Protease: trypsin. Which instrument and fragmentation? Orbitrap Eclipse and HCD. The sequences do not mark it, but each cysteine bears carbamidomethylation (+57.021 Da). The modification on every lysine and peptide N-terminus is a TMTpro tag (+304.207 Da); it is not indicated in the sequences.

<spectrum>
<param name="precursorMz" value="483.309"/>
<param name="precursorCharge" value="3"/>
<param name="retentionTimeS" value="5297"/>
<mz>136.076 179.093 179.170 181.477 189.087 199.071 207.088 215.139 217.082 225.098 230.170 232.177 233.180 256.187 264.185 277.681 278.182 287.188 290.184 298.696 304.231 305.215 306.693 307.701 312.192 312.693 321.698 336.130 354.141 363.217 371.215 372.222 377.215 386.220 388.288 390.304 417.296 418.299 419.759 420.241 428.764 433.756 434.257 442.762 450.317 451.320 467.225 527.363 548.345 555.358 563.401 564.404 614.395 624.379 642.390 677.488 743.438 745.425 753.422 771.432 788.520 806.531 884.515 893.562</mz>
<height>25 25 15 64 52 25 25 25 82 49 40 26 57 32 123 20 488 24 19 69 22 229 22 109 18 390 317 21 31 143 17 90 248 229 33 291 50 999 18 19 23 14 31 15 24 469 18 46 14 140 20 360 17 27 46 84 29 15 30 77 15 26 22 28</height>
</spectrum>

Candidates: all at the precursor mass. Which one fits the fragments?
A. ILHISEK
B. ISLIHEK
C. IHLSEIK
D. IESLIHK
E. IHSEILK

The peptide is IHSEILK (E).

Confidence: near certain, 99%
Peaks accounted for:
189.087,int SE-CO
199.071,int SE-H2O
207.088,int HS-H2O
217.082,int SE
225.098,int HS
278.182,b2++
305.215,cleaved tag
312.693,b3-H2O++
321.698,b3++
336.130,int HSE-H2O
354.141,int HSE
377.215,b4-H2O++
386.220,b4++
390.304,a1
418.299,b1
433.756,b5-H2O++
442.762,b5++
451.320,y1
467.225,int HSEI
527.363,a2
555.358,b2
564.404,y2
614.395,a3
624.379,b3-H2O
642.390,b3
677.488,y3
743.438,a4
753.422,b4-H2O
771.432,b4
788.520,y4-H2O
806.531,y4
884.515,b5
893.562,y5